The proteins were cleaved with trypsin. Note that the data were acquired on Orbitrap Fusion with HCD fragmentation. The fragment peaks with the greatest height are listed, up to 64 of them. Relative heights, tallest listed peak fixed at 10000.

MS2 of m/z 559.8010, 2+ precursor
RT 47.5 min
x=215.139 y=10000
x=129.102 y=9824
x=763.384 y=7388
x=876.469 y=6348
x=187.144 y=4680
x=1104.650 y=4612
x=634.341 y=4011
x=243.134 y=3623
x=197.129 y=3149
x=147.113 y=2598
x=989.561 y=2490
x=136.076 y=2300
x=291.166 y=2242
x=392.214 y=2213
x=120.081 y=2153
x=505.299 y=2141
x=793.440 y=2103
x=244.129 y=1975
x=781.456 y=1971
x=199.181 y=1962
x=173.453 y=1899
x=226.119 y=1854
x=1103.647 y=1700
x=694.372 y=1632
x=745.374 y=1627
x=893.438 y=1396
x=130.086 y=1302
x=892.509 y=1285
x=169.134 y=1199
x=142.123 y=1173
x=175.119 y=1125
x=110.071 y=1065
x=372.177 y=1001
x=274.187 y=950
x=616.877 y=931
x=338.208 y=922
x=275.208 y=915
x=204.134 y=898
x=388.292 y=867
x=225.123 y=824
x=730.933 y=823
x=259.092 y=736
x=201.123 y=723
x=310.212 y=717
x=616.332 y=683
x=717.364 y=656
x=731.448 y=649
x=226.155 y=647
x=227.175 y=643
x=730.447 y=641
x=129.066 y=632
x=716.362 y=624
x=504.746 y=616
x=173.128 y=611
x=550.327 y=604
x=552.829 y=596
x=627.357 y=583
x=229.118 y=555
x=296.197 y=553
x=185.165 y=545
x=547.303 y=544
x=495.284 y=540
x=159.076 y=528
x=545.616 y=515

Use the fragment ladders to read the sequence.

The 2+ precursor at m/z 559.8010 corresponds to a neutral mass of 1117.587 Da.

y series (read from the C-terminus; start 19.018, water plus a proton):
y1 147.113: +128.095 = K
y2 204.134: +57.021 = G
y3 291.166: +87.032 = S
y4 392.214: +101.048 = T
y5 505.299: +113.085 = L/I
y6 634.341: +129.042 = E
y7 763.384: +129.043 = E
y8 876.469: +113.085 = L/I
y9 989.561: +113.092 = L/I
Last y -> MH+ (whole peptide): 129.03 = E

The spectrum matches EIIEELTSGK, whose calculated mass is 1117.587 Da. The ladders do not distinguish L from I.

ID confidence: very high
Peak assignments:
- y1-H2O+, 129.10
- y1-NH3+, 130.09
- y1+, 147.11
- internal II-CO, 199.18
- y2+, 204.13
- a2+, 215.14
- b2-H2O+, 225.12
- internal II, 227.18
- b2+, 243.13
- internal EE, 259.09
- y3+, 291.17
- b3-H2O+, 338.21
- internal IEE, 372.18
- y4+, 392.21
- y9++, 495.28
- y5+, 505.30
- y6-H2O+, 616.33
- y6+, 634.34
- y7-H2O+, 745.37
- y7+, 763.38
- y8+, 876.47
- y9+, 989.56